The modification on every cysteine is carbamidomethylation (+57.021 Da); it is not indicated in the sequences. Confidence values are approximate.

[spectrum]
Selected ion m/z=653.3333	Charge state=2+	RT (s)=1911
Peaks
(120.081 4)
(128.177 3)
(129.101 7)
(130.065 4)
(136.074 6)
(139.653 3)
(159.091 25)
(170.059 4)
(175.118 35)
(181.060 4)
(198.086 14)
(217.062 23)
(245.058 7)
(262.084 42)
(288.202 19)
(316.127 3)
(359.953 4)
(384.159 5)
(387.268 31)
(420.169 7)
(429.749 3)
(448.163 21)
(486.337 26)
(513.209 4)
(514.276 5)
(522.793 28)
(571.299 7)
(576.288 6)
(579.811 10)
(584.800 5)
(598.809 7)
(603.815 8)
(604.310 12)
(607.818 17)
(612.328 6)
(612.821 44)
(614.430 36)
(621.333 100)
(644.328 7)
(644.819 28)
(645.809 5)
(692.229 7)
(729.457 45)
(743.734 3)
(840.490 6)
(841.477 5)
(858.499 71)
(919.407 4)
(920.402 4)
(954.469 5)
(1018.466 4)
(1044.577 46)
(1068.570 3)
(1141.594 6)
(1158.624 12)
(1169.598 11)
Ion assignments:
175.118	y1
288.202	y2
387.268	y3
486.337	y4
614.430	y5
729.457	y6
858.499	y7
429.749	y7++
1044.577	y8
522.793	y8++
1158.624	y9
579.811	y9++
262.084	b2
448.163	b3
692.229	b5
1018.466	b8
840.490	y7-H2O
841.477	y7-NH3
514.276	y8-NH3++
1141.594	y9-NH3
571.299	y9-NH3++
198.086	b2-CH4SO
245.058	b2-NH3
513.209	b4-CH4SO
954.469	b8-CH4SO
420.169	a3
621.333	p-CH4SO++
644.328	p-H2O++
644.819	p-NH3++
316.127	internal WE
159.091	Imm-W
Likeliest peptide: M(ox)NWEDKVVIR
Match confidence: 0.99
Modified residues: oxidation on M1 | Elemental formula: C57H92N16O17S | Bonds covered: 9 of 9 | Protein: Vitellogenin-6 (vit-6, P18948) | Protein positions: 949-958 | Organism: Caenorhabditis elegans | Order not fixed by the main ion series: none

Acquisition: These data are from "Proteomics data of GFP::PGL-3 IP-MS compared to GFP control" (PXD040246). The sample was obtained from Caenorhabditis elegans. The sample: material: embryos; treatment: heat stress (26 °C); extract: GFP-Trap immunoprecipitation. The protease used was trypsin. Run on Orbitrap Exploris 480, fragmented with HCD.